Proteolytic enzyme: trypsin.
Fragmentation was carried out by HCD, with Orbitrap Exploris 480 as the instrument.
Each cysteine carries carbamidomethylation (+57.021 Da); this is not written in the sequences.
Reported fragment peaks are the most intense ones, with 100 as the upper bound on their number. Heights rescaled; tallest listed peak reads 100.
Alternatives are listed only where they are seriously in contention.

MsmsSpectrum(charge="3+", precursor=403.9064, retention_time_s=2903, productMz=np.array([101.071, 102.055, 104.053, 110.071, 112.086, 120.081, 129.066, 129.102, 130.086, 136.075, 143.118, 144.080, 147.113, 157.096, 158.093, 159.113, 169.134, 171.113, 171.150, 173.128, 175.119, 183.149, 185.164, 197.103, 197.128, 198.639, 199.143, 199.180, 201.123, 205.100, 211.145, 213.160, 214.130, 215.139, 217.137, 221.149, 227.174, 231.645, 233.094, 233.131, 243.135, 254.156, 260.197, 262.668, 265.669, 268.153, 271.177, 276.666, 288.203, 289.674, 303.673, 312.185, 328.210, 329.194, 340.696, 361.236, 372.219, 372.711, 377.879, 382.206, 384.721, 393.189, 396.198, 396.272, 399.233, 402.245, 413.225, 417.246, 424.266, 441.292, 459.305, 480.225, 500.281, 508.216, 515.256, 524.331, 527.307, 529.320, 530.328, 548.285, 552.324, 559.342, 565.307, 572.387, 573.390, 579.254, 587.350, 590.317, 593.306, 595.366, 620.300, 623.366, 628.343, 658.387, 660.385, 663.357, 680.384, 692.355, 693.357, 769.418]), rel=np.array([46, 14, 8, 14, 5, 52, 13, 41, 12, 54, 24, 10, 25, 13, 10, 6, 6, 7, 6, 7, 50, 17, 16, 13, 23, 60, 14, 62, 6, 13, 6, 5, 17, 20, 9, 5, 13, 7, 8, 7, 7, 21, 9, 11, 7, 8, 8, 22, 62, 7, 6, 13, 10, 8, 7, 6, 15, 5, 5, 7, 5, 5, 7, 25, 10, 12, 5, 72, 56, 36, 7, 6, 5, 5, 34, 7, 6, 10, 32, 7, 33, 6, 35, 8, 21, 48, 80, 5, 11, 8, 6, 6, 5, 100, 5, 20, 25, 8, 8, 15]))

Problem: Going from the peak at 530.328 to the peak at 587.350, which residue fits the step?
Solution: Observed 57.022, residue mass 57.021, matched to glycine (G).

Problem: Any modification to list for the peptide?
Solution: None to report.

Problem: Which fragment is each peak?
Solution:
mz,ion
175.119,y1+
288.203,y2+
417.246,y3+
530.328,y4+
265.669,y4++
587.350,y5+
658.387,y6+
214.130,b2+
424.266,b4+
552.324,b5+
276.666,b5++
623.366,b6+
312.185,b6++
680.384,b7+
340.696,b7++
158.093,y1-NH3+
271.177,y2-NH3+
399.233,y3-H2O+
769.418,y7-NH3+
384.721,y7-H2O++
197.103,b2-NH3+
268.153,b5-NH3++
303.673,b6-NH3++
663.357,b7-NH3+
396.272,a4+
524.331,a5+
595.366,a6+
101.071,imm Q
102.055,imm E
112.086,imm R-NH3

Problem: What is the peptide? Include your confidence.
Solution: GRPIQAGIELR, 99%

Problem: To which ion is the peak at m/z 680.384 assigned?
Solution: m/z 680.384 represents b7+, namely the first 7 residues (GRPIQAG), charge 1+.

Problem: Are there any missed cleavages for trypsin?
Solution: None present.

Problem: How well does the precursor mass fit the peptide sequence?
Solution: Error in ppm: -1.3 (calculated m/z 403.9069).

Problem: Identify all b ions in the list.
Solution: b2, b4, b5, b6 and b7.